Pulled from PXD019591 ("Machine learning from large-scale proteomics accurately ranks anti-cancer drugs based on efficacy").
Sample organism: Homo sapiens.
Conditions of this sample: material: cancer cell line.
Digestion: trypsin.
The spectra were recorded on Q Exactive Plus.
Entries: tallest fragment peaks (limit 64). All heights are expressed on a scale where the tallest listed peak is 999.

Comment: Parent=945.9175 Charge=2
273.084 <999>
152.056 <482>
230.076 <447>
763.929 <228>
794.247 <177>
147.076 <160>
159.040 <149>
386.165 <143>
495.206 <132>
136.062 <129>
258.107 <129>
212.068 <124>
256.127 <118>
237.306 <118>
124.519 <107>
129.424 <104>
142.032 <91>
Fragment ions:
273.084,b2
147.076,y1
159.040,b1
386.165,b3
258.107,y2-NH3
Candidates:
  (carb)-DNLPPGC(cam)YNTQALEQQ (0.40)
Precursor neutral mass: 1889.820 Da